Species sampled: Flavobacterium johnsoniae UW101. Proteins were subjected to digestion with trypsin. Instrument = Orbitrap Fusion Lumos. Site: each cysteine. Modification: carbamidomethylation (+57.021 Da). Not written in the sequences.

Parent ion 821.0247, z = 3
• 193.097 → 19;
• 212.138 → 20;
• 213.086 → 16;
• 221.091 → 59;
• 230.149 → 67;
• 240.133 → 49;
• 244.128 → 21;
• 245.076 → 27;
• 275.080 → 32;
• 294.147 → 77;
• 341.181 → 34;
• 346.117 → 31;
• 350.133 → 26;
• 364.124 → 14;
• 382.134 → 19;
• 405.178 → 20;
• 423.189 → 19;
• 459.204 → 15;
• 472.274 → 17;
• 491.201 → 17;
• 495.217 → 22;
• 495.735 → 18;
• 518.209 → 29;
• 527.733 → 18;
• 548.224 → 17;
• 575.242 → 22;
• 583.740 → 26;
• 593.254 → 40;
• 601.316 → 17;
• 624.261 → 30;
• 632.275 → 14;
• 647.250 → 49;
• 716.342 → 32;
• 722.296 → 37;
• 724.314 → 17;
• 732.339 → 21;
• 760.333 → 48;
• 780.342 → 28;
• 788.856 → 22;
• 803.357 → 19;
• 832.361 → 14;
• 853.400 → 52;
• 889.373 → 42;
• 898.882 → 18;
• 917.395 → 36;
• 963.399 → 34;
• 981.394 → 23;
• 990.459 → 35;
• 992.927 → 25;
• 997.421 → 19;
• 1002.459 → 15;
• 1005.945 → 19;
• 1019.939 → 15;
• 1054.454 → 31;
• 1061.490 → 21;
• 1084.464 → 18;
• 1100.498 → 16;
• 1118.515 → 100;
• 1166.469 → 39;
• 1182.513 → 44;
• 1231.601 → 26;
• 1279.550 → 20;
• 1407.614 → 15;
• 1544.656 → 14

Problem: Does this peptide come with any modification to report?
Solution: Yes, list oxidation on M20.

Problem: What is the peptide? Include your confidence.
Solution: YGEKDEVCNAIGAHHDEIEM(+15.99)K [99%]

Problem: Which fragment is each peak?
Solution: 193.097 a2+; 221.091 b2+; 230.149 y2-CH4SO+; 244.128 KD internal; 245.076 DE internal; 275.080 CN internal; 294.147 y2+; 346.117 CNA internal; 350.133 b3+; 364.124 HDE-H2O internal; 382.134 HDE internal; 405.178 y3-H2O+; 423.189 y3+; 459.204 y7++; 472.274 y4-CH4SO+; 491.201 b8++; 495.217 HDEI internal; 495.735 y8-CH4SO++; 527.733 y8++; 548.224 b9++; 575.242 b5-H2O+; 583.740 b10++; 593.254 b5+; 601.316 y5-CH4SO+; 716.342 y6-CH4SO+; 722.296 b6+; 780.342 y6+; 803.357 b7-H2O+; 832.361 b15-H2O++; 853.400 y7-CH4SO+; 898.882 b16++; 917.395 y7+; 963.399 b17++; 981.394 b8+; 990.459 y8-CH4SO+; 1019.939 b18++; 1054.454 y8+; 1061.490 y9-CH4SO+; 1084.464 b19++; 1118.515 y10-CH4SO+; 1166.469 b10+; 1182.513 y10+; 1231.601 y11-CH4SO+; 1279.550 b11+; 1407.614 b13+

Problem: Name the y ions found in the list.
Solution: y2, y3, y6, y7, y8 and y10.

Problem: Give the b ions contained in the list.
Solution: b2, b3, b5, b6, b8, b9, b10, b11, b13, b16, b17, b18 and b19.

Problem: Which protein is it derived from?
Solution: Ribonuclease Y (rny, A5FNQ7), residues 392 to 412.

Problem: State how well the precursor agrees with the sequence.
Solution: Against the calculated m/z of 821.0301, the error is -6.6 ppm.